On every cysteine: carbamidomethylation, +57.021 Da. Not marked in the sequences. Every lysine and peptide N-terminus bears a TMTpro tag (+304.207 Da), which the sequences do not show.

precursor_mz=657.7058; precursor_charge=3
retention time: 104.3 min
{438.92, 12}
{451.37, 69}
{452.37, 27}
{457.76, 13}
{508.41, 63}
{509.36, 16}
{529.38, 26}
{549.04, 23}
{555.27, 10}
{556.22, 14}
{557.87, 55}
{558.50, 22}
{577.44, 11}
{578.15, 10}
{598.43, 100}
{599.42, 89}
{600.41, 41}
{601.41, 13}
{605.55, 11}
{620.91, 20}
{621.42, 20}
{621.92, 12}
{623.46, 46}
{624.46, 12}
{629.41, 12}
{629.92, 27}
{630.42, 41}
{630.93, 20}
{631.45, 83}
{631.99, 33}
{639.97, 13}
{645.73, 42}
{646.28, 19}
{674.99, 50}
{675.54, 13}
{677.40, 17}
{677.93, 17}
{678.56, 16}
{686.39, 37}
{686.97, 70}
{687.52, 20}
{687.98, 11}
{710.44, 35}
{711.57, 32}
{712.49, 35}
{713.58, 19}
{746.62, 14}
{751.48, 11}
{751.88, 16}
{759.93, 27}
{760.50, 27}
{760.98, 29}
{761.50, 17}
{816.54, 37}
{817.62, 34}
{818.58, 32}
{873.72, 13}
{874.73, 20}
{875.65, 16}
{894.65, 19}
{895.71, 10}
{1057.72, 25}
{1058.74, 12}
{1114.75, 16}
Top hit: YLVTLYGFSDGK
Confidence: 0.99
Modifications: only the fixed ones
Formula: C81[13C]14H145N15[15N]4O25
Theoretical neutral mass: 1970.1010 Da
Precursor mass error: -2.8 ppm
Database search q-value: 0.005
Protein: Tenascin-X (TNXB, P22105)
Location: 1945-1956
Species: Homo sapiens
Residues whose order the peaks leave open: Y1-V3, T4-L5
Peak assignments: 451.37 [y1] | 508.41 [y2] | 623.46 [y3] | 710.44 [y4] | 457.76 [y6++] | 646.28 [y9++] | 894.65 [b5] | 1057.72 [b6] | 529.38 [b6++] | 1114.75 [b7] | 557.87 [b7++] | 631.45 [b8++] | 674.99 [b9++] | 760.98 [b11++] | 549.04 [b7-H2O++] | 452.37 [y1 isotope] | 509.36 [y2 isotope] | 624.46 [y3 isotope] | 895.71 [b5 isotope] | 1058.74 [b6 isotope]

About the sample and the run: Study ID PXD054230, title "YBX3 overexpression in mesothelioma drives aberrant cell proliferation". organism=Homo sapiens. Conditions of this sample: material: cultured cells; extract: OOPS interface (RNA-bound proteins); mixed conditions: mesothelioma patient-derived cell lines 7T, 8T, 13T and healthy primary control cells. The sample was digested using trypsin. Instrument: Orbitrap Fusion Lumos, CID. Fragment masses are of low resolution, good to about 0.5 m/z.